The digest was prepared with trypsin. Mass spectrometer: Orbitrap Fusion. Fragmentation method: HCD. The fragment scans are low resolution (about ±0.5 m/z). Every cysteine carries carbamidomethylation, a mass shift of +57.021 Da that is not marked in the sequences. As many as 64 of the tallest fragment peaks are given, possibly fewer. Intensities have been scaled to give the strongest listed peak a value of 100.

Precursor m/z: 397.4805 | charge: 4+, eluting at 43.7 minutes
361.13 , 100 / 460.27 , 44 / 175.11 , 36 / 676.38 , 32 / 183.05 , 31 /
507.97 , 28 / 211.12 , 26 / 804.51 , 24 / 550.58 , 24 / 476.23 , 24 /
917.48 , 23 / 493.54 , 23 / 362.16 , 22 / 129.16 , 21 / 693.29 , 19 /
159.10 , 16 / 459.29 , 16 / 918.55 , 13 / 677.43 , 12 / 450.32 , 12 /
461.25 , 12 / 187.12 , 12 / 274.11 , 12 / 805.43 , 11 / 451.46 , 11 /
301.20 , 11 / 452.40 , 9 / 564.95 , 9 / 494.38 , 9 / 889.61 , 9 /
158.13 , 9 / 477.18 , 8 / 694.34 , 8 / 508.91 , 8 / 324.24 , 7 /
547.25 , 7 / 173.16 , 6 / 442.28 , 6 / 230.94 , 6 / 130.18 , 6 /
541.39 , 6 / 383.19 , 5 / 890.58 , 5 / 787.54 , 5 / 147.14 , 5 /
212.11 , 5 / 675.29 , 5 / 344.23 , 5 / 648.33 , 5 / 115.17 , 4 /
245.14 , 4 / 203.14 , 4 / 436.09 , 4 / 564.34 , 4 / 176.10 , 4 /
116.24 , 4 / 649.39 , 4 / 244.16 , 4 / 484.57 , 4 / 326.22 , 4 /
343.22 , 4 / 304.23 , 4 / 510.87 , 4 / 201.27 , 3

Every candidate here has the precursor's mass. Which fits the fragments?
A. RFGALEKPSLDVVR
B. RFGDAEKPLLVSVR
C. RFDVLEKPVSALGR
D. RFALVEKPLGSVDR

Candidate B.

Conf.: very strong, 99%
Identified fragments:
a1 129.16
y1-NH3 158.13
y1 175.11
y2 274.11
b8^3+ 301.20
b2 304.23
y3 or b3 361.13
y4 460.27
y4 isotope 461.25
b4 476.23
b4 isotope 477.18
b9^2+ 507.97
b5 547.25
b10^2+ 564.34
b6 676.38
b6 isotope 677.43
b7 804.51
b7 isotope 805.43